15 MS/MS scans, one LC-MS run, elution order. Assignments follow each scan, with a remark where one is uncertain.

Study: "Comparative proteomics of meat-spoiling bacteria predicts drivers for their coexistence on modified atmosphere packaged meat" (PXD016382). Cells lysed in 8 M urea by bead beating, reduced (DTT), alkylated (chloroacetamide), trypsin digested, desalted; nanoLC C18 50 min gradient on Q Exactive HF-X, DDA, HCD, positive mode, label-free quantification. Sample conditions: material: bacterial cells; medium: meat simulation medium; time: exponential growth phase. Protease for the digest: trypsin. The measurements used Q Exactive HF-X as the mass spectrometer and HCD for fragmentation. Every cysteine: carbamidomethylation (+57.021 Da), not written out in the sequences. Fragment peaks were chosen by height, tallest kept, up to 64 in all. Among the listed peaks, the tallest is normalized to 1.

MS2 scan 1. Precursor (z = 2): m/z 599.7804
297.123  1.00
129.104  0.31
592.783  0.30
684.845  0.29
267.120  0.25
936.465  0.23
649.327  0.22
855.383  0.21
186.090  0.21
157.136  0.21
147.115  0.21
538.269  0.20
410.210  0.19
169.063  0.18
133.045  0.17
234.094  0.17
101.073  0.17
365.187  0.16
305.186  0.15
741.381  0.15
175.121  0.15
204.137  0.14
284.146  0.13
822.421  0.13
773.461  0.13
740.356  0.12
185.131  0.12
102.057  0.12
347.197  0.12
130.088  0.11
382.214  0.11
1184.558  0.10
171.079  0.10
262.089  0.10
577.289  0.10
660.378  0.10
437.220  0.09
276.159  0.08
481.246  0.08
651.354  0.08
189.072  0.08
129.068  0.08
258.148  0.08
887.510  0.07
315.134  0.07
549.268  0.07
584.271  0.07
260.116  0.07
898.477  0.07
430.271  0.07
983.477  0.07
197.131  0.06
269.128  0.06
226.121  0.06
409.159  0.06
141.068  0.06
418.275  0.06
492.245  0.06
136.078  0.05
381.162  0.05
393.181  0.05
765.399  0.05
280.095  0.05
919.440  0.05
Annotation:
133.05  a1
175.12  y1
234.09  a2
262.09  b2
437.22  y3
538.27  y4
651.35  y5
765.40  y6
822.42  y7
919.44  y8-NH3
936.47  y8
Peptide candidates:
  CTNGNITFDR picked at isotope +1 - 99%
Chemical formula: C48H76N16O18S
Explained intensity: 16%
Bonds covered: 7 of 9
Order not fixed by the main ion series: C1-T2, F8-D9

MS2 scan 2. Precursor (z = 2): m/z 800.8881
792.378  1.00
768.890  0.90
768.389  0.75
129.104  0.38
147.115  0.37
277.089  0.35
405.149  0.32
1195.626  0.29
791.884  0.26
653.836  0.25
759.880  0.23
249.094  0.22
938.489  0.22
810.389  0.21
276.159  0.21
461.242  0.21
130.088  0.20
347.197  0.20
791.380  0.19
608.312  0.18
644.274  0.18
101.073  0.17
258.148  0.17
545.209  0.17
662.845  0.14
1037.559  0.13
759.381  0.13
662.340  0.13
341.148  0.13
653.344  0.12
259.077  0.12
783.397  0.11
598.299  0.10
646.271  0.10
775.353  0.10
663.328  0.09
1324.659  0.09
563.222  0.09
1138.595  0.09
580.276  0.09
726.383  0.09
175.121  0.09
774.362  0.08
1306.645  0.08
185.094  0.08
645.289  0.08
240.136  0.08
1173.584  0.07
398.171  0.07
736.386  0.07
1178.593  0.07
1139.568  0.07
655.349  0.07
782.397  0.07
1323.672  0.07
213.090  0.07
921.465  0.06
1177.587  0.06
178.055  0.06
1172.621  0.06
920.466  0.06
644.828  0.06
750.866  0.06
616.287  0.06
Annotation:
101.07  imm(Q)
129.10  y1-H2O
130.09  y1-NH3
147.12  y1
213.09  b2-CH4SO
249.09  a2
258.15  y2-H2O
259.08  b2-H2O
276.16  y2
277.09  b2
341.15  b3-CH4SO
398.17  b4-CH4SO
405.15  b3
461.24  y7-NH3^2
545.21  b5-H2O
563.22  b5
644.27  b6-H2O
653.34  y11-H2O^2
653.84  y11-NH3^2
662.34  y11^2
662.85  y11^2 iso1
726.38  b7-CH4SO
768.39  precursor-CH4SO^2
768.89  precursor-CH4SO^2 iso1
791.38  precursor-H2O^2
791.88  precursor-NH3^2
792.38  y6-H2O
810.39  y6
920.47  y7-H2O
921.47  y7-NH3
938.49  y7
1037.56  y8
1138.60  y9
1173.58  b10-CH4SO
1178.59  y10-NH3
1195.63  y10
1306.65  y11-NH3
1323.67  y11
Peptide candidates:
  M[Oxidation]EQGTVKWFNSEK picked at isotope +1 - 99%
Chemical formula: C70H106N18O23S
Explained intensity: 78%
Bonds covered: 8 of 12
Taxon: Carnobacterium maltaromaticum
Order not fixed by the main ion series: M1-E2, W8-S11

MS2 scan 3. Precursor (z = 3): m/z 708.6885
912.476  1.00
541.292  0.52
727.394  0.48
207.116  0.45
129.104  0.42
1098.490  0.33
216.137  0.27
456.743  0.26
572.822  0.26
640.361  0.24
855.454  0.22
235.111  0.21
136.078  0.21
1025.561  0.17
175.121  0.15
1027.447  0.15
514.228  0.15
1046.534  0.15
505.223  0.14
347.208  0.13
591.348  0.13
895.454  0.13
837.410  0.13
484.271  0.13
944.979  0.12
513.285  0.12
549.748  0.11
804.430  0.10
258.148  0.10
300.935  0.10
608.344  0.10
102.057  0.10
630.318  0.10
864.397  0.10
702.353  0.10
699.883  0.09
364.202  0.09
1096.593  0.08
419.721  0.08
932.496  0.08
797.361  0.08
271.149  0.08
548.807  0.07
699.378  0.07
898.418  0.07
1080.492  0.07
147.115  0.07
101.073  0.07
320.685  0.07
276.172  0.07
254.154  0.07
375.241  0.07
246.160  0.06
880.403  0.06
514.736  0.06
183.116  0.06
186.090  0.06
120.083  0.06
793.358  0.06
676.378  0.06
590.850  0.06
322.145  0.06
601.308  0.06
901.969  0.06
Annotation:
101.07  imm(Q)
102.06  imm(E)
136.08  imm(Y)
175.12  y1
186.09  internal GQ
207.12  a2
216.14  internal SK
235.11  b2
246.16  y2
271.15  y5^2
320.69  y6^2
322.15  b3
347.21  y3
364.20  y7^2
419.72  y8-NH3^2
456.74  y9^2
484.27  y4
505.22  b9-H2O^2
513.29  y10^2
514.23  b9^2
541.29  y5
548.81  y11^2
549.75  b10^2
601.31  y17^3
630.32  y18^3
640.36  y6
702.35  precursor-H2O^3
727.39  y7
797.36  b7
837.41  y16^2
855.45  y8
880.40  b8-H2O
895.45  y9-NH3
898.42  b8
912.48  y9
944.98  y18^2
1025.56  y10
1027.45  b9
1080.49  b10-H2O
1096.59  y11
1098.49  b10
Peptide candidates:
  AYSKTDMTEAIGQSVGHTAR picked at isotope +1 - 99%
Chemical formula: C88H143N27O32S
Explained intensity: 75%
Bonds covered: 16 of 19
Order not fixed by the main ion series: A1-Y2, T5-M7

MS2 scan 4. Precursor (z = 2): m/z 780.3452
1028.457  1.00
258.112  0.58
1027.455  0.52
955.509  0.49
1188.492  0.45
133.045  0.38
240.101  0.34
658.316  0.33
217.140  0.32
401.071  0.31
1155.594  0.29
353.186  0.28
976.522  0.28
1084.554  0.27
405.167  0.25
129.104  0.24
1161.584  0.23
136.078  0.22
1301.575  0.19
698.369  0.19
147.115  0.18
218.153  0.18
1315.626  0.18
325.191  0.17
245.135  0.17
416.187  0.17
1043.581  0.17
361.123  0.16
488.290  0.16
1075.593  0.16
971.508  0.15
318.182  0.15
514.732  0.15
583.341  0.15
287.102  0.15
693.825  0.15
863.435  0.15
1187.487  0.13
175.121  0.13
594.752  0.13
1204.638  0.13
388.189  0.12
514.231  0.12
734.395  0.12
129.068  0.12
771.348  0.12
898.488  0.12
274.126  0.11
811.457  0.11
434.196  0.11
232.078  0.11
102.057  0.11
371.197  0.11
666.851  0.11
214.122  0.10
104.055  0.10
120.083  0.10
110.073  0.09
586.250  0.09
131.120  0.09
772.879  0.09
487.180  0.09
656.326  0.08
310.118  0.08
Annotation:
102.06  a1
120.08  imm(F)
133.05  imm(C(cam))
136.08  imm(Y)
175.12  y1
240.10  b2-H2O
258.11  b2
353.19  b3-H2O
371.20  b3
514.23  y8^2
514.73  y8^2 iso1
656.33  y5
1027.46  y8
1028.46  y8 iso1
1187.49  y9
1188.49  y9 iso1
Peptide candidates:
  EQICPNCGYNFR picked at isotope +2 - 85%
Chemical formula: C65H96N20O21S2
Explained intensity: 37%
Bonds covered: 5 of 11
Taxon: Carnobacterium divergens
Order not fixed by the main ion series: E1-Q2, P5-C7, G8-F11

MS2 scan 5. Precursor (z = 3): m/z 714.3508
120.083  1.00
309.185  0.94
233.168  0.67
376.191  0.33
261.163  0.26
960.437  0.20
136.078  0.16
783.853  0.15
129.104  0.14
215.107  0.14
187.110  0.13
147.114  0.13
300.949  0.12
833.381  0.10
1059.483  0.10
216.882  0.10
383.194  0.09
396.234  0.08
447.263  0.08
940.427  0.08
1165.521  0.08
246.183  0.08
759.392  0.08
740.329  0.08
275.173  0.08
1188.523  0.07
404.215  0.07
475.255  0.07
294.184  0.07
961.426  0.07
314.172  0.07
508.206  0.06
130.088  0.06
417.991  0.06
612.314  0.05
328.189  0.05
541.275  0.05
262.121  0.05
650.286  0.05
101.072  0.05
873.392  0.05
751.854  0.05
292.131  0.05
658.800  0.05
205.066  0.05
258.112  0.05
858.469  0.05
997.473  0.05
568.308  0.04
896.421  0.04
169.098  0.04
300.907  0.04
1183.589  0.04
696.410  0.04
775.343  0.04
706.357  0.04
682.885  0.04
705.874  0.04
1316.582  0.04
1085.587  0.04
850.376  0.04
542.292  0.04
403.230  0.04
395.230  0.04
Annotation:
101.07  imm(Q)
120.08  imm(F)
129.10  y1-H2O
130.09  y1-NH3
136.08  imm(Y)
147.11  y1
169.10  internal VS-H2O
187.11  internal VS
233.17  a2
261.16  b2
275.17  y3
292.13  internal YQ
314.17  internal DVV
328.19  internal LDV
376.19  b3
404.22  y4
447.26  a4
475.26  b4
508.21  internal SYQE
541.28  y5
612.31  y6
650.29  y12-NH3^2
658.80  y12^2
740.33  y13^2
751.85  y14-CH4SO^2
775.34  y14-NH3^2
783.85  y14^2
833.38  y15^2
873.39  y8
896.42  y9-CH4SO
940.43  y17^2
960.44  y9
1059.48  y10
1188.52  y11
1316.58  y12
Peptide candidates:
  FLDVVSYQEVSNM[Oxidation]AHEGAK picked at isotope +1 - 99%
Chemical formula: C93H142N24O32S
Explained intensity: 64%
Bonds covered: 15 of 18
Order not fixed by the main ion series: F1-L2, N12-M13, G17-A18

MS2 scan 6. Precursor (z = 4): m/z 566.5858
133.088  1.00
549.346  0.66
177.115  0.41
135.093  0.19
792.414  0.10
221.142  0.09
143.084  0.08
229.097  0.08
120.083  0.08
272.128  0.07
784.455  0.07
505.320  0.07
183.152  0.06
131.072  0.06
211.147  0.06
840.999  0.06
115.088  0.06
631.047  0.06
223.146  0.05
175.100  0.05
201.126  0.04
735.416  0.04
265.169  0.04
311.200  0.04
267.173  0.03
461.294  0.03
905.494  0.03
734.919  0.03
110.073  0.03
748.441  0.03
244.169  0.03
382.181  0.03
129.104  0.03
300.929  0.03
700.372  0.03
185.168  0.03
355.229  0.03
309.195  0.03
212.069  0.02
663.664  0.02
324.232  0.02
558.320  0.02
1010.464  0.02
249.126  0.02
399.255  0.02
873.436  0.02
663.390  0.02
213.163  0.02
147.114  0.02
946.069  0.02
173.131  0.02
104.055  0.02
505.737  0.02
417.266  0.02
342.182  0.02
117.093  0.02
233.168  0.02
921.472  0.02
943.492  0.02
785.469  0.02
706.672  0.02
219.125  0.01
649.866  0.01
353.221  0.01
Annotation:
115.09  a2
129.10  y1-H2O
143.08  b2
147.11  y1
272.13  b3
631.05  y18^3
649.87  y12^2
700.37  y7
734.92  y14^2
735.42  y14^2 iso1
784.46  y15^2
841.00  y16^2
943.49  y9
946.07  y18^2
Peptide candidates:
  AAEVPIIVAVNKIDKPAANAEK picked at isotope +2 - 90%
Chemical formula: C101H173N27O31
Explained intensity: 13%
Bonds covered: 10 of 21
Taxon: Carnobacterium divergens
Order not fixed by the main ion series: P5-I6, A9-V10, N11-I13, D14-K15, P16-E21

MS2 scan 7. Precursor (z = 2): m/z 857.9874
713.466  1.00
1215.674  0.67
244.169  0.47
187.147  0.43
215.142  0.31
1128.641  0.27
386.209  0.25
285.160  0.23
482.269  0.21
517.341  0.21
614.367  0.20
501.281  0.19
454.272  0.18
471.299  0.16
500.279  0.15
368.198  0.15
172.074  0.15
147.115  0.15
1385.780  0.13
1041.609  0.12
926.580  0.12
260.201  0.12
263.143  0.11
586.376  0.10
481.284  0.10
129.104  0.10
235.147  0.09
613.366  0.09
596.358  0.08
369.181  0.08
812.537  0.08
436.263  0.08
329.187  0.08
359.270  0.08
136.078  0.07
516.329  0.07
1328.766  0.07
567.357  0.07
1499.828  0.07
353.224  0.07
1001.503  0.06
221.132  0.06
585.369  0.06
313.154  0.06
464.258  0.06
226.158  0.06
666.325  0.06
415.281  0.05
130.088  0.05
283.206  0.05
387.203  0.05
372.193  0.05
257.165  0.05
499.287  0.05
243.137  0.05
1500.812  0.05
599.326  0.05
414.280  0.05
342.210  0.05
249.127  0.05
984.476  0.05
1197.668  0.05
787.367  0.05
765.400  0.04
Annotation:
129.10  y1-H2O
130.09  y1-NH3
147.12  y1
172.07  internal NG
187.15  a2
215.14  b2
260.20  y2
285.16  internal LNG
329.19  b3
353.22  internal VPVG
359.27  y3
368.20  b4-H2O
369.18  b4-NH3
372.19  internal NGLS
386.21  b4
454.27  internal PVGTV
481.28  b5-H2O
482.27  b5-NH3
517.34  y5
567.36  internal PVGTVL
713.47  y7
812.54  y8
926.58  y9
984.48  b10-NH3
1001.50  b10
1041.61  y10
1128.64  y11
1197.67  y12-H2O
1215.67  y12
1328.77  y13
1385.78  y14
1499.83  y15
Peptide candidates:
  TLNGLSSDNVPVGTVLK picked at isotope +1 - 99%
Chemical formula: C74H128N20O26
Explained intensity: 67%
Bonds covered: 13 of 16
Order not fixed by the main ion series: T1-L2, P11-V12, G13-T14

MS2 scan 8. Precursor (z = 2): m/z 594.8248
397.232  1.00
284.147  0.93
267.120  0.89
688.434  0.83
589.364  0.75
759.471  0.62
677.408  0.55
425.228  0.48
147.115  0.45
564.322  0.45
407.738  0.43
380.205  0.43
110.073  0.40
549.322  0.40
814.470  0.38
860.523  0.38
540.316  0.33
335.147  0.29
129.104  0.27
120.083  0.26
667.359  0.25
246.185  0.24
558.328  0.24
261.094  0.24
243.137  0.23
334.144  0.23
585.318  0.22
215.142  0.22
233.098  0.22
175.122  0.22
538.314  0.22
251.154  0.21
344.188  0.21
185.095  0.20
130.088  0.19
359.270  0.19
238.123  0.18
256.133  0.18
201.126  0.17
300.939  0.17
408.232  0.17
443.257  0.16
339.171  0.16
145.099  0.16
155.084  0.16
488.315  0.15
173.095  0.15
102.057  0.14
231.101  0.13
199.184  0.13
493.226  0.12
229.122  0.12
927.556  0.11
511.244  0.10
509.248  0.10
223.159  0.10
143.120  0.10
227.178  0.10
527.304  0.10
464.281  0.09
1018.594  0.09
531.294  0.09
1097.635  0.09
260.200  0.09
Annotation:
102.06  a1
110.07  imm(H)
120.08  imm(F)
175.12  y1
233.10  a2
261.09  b2
407.74  y6^2
464.28  y7^2
493.23  b4-H2O
511.24  b4
564.32  y4
585.32  precursor-H2O^2
677.41  y5
814.47  y6
927.56  y7
Peptide candidates:
  EMIHLFIER picked at isotope +1 - 99%
Chemical formula: C54H86N14O14S
Explained intensity: 22%
Bonds covered: 5 of 8
Order not fixed by the main ion series: E1-M2, F6-E8

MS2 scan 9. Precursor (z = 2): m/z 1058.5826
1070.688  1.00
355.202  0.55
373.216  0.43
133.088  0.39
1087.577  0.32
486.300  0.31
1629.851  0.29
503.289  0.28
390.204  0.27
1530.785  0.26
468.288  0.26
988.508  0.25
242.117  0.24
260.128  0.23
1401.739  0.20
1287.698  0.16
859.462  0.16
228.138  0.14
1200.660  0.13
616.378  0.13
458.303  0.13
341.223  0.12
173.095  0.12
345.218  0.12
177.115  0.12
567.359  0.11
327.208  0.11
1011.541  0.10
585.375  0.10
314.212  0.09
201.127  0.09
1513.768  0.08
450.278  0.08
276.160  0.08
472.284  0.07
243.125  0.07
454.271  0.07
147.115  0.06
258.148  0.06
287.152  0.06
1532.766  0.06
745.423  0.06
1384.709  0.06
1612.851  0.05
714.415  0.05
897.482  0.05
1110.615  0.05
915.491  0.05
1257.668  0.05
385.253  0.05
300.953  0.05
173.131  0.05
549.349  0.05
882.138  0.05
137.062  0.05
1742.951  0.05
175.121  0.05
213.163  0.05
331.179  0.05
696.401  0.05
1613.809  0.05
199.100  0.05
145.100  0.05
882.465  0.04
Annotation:
145.10  a2
147.12  y1
173.10  b2
173.13  internal SL-CO
201.13  internal SL
213.16  internal IV
228.14  internal LN
242.12  b3-H2O
258.15  y2-H2O
260.13  b3
276.16  y2
314.21  internal SLI
341.22  internal ILN
345.22  a4
355.20  b4-H2O
373.22  b4
385.25  internal ASLI
390.20  y3
458.30  a5
468.29  b5-H2O
486.30  b5
503.29  y4
567.36  b6-H2O
585.38  b6
616.38  y5
696.40  b7-H2O
714.42  b7
745.42  y6
859.46  y7
897.48  b9-H2O
915.49  b9
988.51  y8
1011.54  b10-NH3
1087.58  y9
1110.62  b11-NH3
1200.66  y10
1287.70  y11
1384.71  y12-NH3
1401.74  y12
1513.77  y13-NH3
1530.79  y13
1612.85  b15
1629.85  y14
1742.95  y15
Peptide candidates:
  TASLIVENSIVENEILNEK picked at isotope +1 - 99%
Chemical formula: C91H155N23O34
Explained intensity: 72%
Bonds covered: 17 of 18
Taxon: Carnobacterium divergens
Order not fixed by the main ion series: T1-A2

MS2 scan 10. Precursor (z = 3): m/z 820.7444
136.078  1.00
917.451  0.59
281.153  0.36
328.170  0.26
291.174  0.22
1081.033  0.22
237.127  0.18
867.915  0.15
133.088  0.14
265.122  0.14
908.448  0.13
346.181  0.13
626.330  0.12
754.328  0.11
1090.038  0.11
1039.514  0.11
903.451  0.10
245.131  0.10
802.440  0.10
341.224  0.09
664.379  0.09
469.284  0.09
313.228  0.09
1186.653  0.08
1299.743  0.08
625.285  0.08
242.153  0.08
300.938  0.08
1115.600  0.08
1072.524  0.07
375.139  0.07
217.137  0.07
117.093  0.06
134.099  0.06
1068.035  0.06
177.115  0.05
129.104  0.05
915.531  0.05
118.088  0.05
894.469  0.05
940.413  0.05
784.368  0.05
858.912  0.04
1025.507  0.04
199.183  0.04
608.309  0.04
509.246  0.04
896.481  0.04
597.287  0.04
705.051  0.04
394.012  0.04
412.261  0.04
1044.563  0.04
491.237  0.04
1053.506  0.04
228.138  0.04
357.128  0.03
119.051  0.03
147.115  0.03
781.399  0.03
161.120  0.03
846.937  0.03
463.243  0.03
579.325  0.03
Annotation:
118.09  y1
136.08  imm(Y)
217.14  internal PF-CO
228.14  internal NL
237.13  internal TY-CO
245.13  internal PF
265.12  internal TY
281.15  y2
328.17  internal PFT-H2O
346.18  internal PFT
357.13  b3-H2O
375.14  b3
509.25  internal PFTY
597.29  a5
625.29  b5
626.33  y5
754.33  b6
858.91  b14-H2O^2
867.92  b14^2
908.45  b15-H2O^2
917.45  b15^2
940.41  b7
1025.51  a8
1039.51  b17^2
1053.51  b8
1081.03  b18-H2O^2
1090.04  b18^2
Peptide candidates:
  EMNLHEWIENNRPAVPFTYV picked at isotope +1 - 90%
Chemical formula: C112H163N29O32S
Explained intensity: 64%
Bonds covered: 10 of 19
Taxon: Carnobacterium divergens
Order not fixed by the main ion series: E1-N3, L4-H5, E9-A14, P16-F17

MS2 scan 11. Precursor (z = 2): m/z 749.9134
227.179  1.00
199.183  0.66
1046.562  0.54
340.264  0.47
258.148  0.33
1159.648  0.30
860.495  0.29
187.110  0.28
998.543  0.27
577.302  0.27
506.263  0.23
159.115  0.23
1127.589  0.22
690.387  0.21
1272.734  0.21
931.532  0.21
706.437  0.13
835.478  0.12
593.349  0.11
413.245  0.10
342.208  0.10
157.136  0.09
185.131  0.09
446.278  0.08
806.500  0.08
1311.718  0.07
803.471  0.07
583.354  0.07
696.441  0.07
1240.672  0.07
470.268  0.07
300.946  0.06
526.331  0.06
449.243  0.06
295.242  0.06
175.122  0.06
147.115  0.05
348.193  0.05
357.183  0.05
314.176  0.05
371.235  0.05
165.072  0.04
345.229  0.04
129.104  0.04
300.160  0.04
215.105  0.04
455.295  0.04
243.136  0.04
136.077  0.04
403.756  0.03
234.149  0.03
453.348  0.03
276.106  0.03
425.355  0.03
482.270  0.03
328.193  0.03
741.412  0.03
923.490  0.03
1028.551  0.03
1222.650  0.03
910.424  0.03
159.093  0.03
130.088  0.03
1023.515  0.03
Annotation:
136.08  imm(Y)
159.12  a2
175.12  y1
187.11  b2
258.15  b3
314.18  internal ALE
345.23  y3
371.24  b4
413.25  internal VALE
446.28  y4
482.27  b5-H2O
593.35  y5
706.44  y6
835.48  y7
998.54  y8
1127.59  y9
1240.67  y10
1311.72  y11
Peptide candidates:
  SVALEYELFTAVR picked at isotope +1 - 99%
Chemical formula: C69H108N16O21
Explained intensity: 27%
Bonds covered: 10 of 12
Taxon: Carnobacterium divergens
Order not fixed by the main ion series: S1-V2, A11-V12

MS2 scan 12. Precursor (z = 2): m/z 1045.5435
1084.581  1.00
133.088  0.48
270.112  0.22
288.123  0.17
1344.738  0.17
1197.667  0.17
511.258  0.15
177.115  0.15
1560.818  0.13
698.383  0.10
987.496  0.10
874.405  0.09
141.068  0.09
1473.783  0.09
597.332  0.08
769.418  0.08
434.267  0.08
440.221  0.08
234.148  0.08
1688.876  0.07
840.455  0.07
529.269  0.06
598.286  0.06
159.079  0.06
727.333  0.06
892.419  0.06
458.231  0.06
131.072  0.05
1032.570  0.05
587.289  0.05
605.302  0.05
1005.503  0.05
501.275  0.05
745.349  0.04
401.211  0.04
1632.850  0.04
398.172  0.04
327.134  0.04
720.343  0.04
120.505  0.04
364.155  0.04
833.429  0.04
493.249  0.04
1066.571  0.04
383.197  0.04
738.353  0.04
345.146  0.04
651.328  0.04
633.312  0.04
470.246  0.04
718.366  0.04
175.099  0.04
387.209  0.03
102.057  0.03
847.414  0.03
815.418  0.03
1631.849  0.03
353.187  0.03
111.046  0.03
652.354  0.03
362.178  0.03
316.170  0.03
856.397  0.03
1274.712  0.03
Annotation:
102.06  imm(E)
141.07  b2-H2O
159.08  b2
234.15  y2
270.11  b3-H2O
288.12  b3
316.17  internal PFA
345.15  internal GASE
364.16  internal SEF
383.20  b4-H2O
387.21  internal PFAA
401.21  b4
434.27  y4
440.22  b5-H2O
458.23  b5
501.28  a6
511.26  b6-H2O
529.27  b6
597.33  y5
598.29  b7-H2O
698.38  y6
727.33  b8-H2O
745.35  b8
769.42  y7
840.46  y8
874.41  b9-H2O
892.42  b9
987.50  b10-H2O
1005.50  b10
1066.57  y10-H2O
1084.58  y10
1197.67  y11
1344.74  y12
1473.78  y13
1560.82  y14
1631.85  y15
1632.85  y15 iso1
1688.88  y16
Peptide candidates:
  GTELGASEFIPFAATYSISK picked at isotope +1 - 99%
Chemical formula: C96H145N21O31
Explained intensity: 72%
Bonds covered: 15 of 19
Order not fixed by the main ion series: G1-T2, P11-F12, S17-I18, S19-K20

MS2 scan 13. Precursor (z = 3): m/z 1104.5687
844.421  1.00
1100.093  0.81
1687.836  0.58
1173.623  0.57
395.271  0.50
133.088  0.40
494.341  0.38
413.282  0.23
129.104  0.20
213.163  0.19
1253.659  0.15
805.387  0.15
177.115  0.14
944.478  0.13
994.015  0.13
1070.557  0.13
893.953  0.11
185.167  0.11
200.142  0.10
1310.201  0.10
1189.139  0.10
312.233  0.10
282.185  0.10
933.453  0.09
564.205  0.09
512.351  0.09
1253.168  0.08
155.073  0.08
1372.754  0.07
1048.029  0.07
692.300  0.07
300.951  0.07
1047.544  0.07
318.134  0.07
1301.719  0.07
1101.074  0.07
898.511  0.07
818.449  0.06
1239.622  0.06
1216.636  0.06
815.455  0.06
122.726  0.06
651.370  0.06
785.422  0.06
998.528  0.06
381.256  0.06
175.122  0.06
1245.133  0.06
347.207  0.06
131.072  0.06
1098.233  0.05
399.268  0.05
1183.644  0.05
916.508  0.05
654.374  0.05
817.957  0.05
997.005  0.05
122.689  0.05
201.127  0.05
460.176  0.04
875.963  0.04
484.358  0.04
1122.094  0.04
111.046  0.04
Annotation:
175.12  y1
318.13  b3
564.21  b5
651.37  y11^2
692.30  b6
805.39  b7
815.46  y7
817.96  y14^2
933.45  b8
997.01  y18^2
1047.54  y19^2
1098.23  precursor-NH3^3
1173.62  y10
1189.14  y22^2
1216.64  b11
1239.62  b23-NH3^2
1253.17  y23^2
1253.66  y23^2 iso1
1301.72  y11
1372.75  y12
Peptide candidates:
  TTDMDKIQGLITGADDYVAKPFNPLEVMAR picked at isotope +2 - 85%
Chemical formula: C145H233N37O47S2
Explained intensity: 23%
Bonds covered: 13 of 29
Order not fixed by the main ion series: T1-D3, M4-D5, G9-I11, G13-D16, Y17-V18, P21-N23, P24-A29

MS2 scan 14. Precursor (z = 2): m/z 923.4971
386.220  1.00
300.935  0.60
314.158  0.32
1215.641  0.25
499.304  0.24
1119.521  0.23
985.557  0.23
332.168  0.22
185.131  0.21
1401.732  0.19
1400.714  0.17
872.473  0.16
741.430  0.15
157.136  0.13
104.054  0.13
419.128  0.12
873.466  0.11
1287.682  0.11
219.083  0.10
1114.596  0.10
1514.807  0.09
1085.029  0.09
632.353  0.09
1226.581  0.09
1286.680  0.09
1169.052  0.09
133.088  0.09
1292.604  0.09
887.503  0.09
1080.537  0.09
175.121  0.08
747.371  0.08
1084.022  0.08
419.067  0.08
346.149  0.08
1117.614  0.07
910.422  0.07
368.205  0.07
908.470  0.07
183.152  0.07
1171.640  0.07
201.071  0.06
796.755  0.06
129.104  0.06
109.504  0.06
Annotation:
104.05  imm(M)
175.12  y1
201.07  b2-H2O
219.08  b2
314.16  b3-H2O
332.17  b3
368.21  y3-H2O
386.22  y3
499.30  y4
741.43  y6
872.47  y7
985.56  y8
1114.60  y9
1215.64  y10
1286.68  y11
1287.68  y11 iso1
1400.71  y12
Peptide candidates:
  MSILNATEIMELIPNR picked at isotope +1 - 80%
  MSILN[Deamidated]ATEIMELIPNR - 15%
Either deamidation, or the instrument picked a heavier isotope.
Taxon: Carnobacterium divergens

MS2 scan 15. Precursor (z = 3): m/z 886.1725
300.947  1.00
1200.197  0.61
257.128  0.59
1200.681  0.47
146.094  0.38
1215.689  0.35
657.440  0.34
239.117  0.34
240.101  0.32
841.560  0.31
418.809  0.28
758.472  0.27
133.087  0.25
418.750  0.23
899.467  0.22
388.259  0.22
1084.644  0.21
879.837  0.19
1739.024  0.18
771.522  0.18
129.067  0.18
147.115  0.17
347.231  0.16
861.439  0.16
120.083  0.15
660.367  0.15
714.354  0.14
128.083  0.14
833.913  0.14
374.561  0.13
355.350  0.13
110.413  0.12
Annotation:
147.12  y1
239.12  b2-H2O
240.10  b2-NH3
257.13  b2
388.26  y4
657.44  y7
714.35  b6-NH3
841.56  y9
879.84  precursor-NH3^3
899.47  b8-NH3
1084.64  y11
1215.69  y12
1739.02  y17
Peptide candidates:
  QQPTYIGKPEAIIMNEALGVIGLAK picked at isotope +2 - 90%
Chemical formula: C120H200N30O35S
Explained intensity: 41%
Bonds covered: 8 of 24
Order not fixed by the main ion series: P3-K8, P9-I13, N15-E16, A17-L18, G19-I21, G22-A24